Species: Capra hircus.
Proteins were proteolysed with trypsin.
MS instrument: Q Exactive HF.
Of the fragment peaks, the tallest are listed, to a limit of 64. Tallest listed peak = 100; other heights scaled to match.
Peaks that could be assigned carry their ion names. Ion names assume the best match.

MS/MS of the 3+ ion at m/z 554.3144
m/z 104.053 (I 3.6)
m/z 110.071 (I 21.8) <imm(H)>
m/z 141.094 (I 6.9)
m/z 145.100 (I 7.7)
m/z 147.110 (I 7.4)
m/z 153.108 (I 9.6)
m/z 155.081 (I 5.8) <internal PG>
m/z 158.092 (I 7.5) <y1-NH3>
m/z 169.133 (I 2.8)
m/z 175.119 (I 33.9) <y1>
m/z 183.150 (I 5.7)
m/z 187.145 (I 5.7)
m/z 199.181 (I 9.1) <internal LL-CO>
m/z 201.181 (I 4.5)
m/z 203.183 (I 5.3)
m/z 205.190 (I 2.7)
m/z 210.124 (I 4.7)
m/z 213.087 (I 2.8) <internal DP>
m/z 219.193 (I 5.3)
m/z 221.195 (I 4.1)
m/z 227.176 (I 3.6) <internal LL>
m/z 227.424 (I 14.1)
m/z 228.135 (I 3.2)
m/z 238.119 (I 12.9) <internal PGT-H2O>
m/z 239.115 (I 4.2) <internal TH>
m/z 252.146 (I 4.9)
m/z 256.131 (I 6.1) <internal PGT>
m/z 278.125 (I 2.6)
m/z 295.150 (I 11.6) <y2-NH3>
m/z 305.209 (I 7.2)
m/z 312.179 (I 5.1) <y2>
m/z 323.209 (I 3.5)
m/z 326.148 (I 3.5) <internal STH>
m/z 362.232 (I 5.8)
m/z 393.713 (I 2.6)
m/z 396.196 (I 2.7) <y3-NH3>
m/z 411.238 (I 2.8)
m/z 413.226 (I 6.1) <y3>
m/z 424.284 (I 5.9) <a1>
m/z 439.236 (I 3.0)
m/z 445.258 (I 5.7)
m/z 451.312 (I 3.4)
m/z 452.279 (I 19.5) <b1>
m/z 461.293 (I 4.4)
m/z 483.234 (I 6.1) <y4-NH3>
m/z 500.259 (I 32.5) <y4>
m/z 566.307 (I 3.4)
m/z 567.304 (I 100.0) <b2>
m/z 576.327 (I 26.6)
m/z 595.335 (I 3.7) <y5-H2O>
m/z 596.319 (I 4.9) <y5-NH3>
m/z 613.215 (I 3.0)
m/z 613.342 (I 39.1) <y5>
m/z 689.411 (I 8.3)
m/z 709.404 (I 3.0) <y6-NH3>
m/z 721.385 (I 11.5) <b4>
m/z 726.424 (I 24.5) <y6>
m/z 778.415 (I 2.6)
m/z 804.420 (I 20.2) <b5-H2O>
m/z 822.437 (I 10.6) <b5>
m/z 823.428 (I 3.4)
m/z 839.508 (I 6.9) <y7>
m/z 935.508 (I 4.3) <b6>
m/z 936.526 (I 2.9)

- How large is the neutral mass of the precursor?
  1659.921 Da, found by subtracting 1.00728 from the m/z and multiplying the difference by 3.

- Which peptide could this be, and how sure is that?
  (+304.21)-FDPGTLLLSTHR (confidence 99%)

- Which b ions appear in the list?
  b1, b2, b4, b5 and b6.